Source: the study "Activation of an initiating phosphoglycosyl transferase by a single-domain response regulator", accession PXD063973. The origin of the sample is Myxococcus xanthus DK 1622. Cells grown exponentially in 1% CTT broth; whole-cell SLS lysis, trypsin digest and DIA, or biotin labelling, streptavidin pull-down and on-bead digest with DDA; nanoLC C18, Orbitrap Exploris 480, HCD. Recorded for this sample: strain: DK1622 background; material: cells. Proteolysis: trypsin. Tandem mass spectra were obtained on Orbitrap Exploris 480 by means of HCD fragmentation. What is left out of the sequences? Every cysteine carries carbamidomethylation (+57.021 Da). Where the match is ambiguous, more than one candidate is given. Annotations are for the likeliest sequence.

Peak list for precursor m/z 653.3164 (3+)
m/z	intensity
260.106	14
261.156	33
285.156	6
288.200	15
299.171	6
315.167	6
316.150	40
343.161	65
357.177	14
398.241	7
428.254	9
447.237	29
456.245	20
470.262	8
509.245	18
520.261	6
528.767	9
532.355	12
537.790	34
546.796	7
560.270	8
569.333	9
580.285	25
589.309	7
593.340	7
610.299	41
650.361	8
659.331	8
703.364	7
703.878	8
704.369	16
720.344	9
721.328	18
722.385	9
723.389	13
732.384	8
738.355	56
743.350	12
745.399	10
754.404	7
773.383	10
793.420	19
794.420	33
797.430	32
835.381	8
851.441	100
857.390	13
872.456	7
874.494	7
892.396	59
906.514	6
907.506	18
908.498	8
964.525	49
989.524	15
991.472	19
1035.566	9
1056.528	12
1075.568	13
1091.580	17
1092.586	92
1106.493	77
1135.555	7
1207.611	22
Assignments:
- 509.245: y4
- 580.285: y5
- 743.350: y6
- 857.390: y7
- 560.270: b5
- 659.331: b6
- 773.383: b8
- 872.456: b9
Candidates:
* DPSFLVGGVTQNYAGNYR (confidence 0.90)
Modifications: none
Calculated mass: 1956.9330 Da
Precursor mass error: -2.9 ppm
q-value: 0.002
From protein: UDP-N-acetylmuramate:L-alanyl-gamma-D-glutamyl-meso-diaminopimelate ligase (mpl, Q1DB17)
Order not shown by the fragments: D1-L5, T10-Q11, G15-R18
Likely co-fragmented peptide: TVDVGMDWDLR [z=2] - b3 316.150, y4 589.309, y6 835.381, y7 892.396, y8 991.472, y9 1106.493